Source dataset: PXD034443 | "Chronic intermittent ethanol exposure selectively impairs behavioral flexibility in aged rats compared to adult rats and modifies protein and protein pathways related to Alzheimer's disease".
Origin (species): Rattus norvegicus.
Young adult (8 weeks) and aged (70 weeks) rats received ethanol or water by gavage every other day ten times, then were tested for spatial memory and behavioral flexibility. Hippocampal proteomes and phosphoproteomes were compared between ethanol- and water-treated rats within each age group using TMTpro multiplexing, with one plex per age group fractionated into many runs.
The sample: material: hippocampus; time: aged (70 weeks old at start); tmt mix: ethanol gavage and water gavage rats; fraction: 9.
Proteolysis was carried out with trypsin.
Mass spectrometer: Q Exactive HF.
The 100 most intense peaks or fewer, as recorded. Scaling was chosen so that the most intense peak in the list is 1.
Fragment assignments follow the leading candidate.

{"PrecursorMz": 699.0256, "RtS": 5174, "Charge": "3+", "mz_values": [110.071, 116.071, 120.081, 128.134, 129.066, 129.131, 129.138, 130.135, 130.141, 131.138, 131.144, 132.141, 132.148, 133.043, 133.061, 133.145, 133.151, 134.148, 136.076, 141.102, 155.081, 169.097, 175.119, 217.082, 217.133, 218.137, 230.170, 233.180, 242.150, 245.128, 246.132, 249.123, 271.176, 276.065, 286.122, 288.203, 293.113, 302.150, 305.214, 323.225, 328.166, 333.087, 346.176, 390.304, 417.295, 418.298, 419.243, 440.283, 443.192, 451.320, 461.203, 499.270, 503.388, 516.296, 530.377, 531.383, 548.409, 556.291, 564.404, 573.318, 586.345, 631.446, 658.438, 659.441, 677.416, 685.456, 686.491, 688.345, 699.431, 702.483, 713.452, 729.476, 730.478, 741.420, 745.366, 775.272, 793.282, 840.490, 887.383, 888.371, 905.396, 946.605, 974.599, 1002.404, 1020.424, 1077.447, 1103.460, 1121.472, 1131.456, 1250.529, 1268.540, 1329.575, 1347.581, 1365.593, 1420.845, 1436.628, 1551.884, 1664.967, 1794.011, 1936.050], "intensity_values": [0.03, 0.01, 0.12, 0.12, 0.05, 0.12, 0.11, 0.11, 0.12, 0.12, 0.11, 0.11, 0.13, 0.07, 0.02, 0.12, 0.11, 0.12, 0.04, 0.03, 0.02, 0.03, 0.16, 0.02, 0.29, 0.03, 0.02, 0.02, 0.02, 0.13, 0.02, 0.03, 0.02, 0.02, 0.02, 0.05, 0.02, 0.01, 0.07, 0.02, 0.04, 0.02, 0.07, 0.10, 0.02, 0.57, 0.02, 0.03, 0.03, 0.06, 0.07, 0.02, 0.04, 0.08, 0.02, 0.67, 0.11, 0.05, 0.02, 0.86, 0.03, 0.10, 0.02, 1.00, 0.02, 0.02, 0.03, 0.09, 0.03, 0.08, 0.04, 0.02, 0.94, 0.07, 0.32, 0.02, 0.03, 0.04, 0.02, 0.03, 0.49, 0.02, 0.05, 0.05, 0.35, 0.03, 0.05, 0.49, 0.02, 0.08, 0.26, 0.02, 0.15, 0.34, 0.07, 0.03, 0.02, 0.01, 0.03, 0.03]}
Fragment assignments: imm(F) at 120.081, tag reporter at 128.134, tag reporter at 129.131, tag reporter at 129.138, tag reporter at 130.135, tag reporter at 130.141, tag reporter at 131.138, tag reporter at 131.144, tag reporter at 132.141, tag reporter at 132.148, imm(C(cam)) at 133.043, tag reporter at 133.145, tag reporter at 133.151, tag reporter at 134.148, int. AP-CO at 141.102, int. GP at 155.081, int. AP at 169.097, y1 at 175.119, int. TD at 217.082, int. PF-CO at 217.133, int. PF-CO+i at 218.137, int. LQ at 242.150, int. PF at 245.128, int. PF+i at 246.132, int. FT at 249.123, y2-NH3 at 271.176, int. DC[Carbamidomethyl] at 276.065, int. GPM at 286.122, y2 at 288.203, intact tag at 305.214, int. PFT-H2O at 328.166, int. DC[Carbamidomethyl]G at 333.087, int. PFT at 346.176, a1 at 390.304, b1 at 418.298, y3 at 419.243, int. PFTD at 461.203, y4-NH3 at 499.270, a2 at 503.388, y4 at 516.296, b2 at 531.383, y5-NH3 at 556.291, y5 at 573.318, a3 at 631.446, b3 at 659.441, y6 at 688.345, a4 at 702.483, b4-NH3 at 713.452, b4 at 730.478, y7 at 745.366, y8-H2O at 887.383, y8-NH3 at 888.371, y8 at 905.396, a6 at 946.605, b6 at 974.599, y9-H2O at 1002.404, y9 at 1020.424, y10-H2O at 1103.460, y10 at 1121.472, y11-H2O at 1250.529, y11 at 1268.540, y12-H2O at 1347.581, y12 at 1365.593, y13 at 1436.628
Suggested sequence: [TMTpro]-LLQAPFTDC[Carbamidomethyl]GDGPMLR
Chance of being right: 0.99
Chemical formula: C85[13C]7H148N22[15N]2O27S2; Intensity explained: 90%; From protein: Inositol 1,4,5-trisphosphate-gated calcium channel ITPR1 (Itpr1, P29994); Location: 522-537; Measured neutral mass: 2094.055 Da